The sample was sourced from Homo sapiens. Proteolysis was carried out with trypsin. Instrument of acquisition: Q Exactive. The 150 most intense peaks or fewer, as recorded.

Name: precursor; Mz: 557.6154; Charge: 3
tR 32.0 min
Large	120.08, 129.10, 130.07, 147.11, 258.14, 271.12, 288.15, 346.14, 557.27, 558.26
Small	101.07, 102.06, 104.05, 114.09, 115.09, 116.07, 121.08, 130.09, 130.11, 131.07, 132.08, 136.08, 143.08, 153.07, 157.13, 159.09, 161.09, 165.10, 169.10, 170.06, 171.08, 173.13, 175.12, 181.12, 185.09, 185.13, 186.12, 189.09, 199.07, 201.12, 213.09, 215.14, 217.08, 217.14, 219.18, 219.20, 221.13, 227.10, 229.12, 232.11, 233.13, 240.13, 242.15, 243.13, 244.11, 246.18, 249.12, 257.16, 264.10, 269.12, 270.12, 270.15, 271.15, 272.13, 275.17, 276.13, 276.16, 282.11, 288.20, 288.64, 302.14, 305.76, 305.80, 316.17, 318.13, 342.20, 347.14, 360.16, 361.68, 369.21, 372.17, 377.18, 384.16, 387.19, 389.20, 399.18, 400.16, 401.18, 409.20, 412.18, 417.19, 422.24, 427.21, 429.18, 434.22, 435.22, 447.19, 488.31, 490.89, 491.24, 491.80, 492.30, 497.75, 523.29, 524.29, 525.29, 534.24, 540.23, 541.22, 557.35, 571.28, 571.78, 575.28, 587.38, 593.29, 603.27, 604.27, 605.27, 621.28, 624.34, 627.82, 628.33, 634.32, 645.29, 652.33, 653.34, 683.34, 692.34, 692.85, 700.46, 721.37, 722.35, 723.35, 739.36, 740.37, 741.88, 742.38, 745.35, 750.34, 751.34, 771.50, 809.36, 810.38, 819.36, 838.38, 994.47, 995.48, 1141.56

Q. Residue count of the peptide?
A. Peptide length = 13 residues.

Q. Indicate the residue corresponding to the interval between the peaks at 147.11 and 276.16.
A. The gap is 129.05, which matches glutamate (E), residue mass 129.04.

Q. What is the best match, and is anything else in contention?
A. STVELFK[+57.0215]FQEEEK
Probability correct: 90%

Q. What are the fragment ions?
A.
* 101.07 = imm. Q
* 102.06 = imm. E
* 120.08 = imm. F
* 121.08 = imm. F isotope
* 129.10 = y1-H2O
* 130.09 = y1-NH3
* 130.11 = y1-H2O isotope
* 147.11 = y1
* 161.09 = a2
* 171.08 = b2-H2O
* 189.09 = b2
* 258.14 = y2-H2O
* 270.15 = b3-H2O
* 271.15 = b3-H2O isotope
* 276.16 = y2
* 342.20 = int VEL
* 387.19 = y3-H2O
* 399.18 = b4-H2O
* 417.19 = b4
* 497.75 = y7(2+)
* 534.24 = y4
* 571.28 = y8(2+)
* 571.78 = y8(2+) isotope
* 627.82 = y9(2+)
* 683.34 = y10-H2O(2+)
* 692.34 = y10(2+)
* 741.88 = y11(2+)
* 742.38 = y11(2+) isotope
* 809.36 = y6
* 810.38 = y6 isotope
* 994.47 = y7
* 1141.56 = y8

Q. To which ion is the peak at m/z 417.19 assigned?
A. m/z 417.19 is labelled b4, which refers to the first 4 residues (STVE), charge 1+.

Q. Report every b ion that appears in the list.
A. b2 and b4.

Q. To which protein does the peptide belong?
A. Serum paraoxonase/arylesterase 1 (PON1, P27169), residues 139 to 151.